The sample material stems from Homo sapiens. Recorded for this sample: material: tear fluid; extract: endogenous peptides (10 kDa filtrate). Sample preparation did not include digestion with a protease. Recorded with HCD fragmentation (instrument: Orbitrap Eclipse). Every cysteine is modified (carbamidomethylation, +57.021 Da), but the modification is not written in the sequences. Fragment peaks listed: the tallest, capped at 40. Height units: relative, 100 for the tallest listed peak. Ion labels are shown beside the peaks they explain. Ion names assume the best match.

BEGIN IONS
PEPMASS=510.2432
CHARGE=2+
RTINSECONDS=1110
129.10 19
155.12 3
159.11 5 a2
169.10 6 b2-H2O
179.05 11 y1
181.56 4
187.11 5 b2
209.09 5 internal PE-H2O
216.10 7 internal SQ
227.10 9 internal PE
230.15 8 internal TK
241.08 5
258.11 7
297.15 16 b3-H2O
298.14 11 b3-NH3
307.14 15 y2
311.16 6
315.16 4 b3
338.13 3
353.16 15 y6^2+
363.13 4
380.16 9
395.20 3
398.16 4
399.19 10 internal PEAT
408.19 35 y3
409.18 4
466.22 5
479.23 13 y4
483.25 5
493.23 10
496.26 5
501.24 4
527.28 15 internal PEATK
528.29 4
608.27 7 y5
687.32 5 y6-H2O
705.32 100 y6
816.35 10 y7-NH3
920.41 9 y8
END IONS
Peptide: VSQPEATKC
Confidence: 99%
Chemical formula: C41H70N12O16S
Calculated mass: 1018.4753 Da
Error: -3.4 ppm
Explained intensity: 75%
From protein: Lactotransferrin (LTF, P02788)
Location: 30-38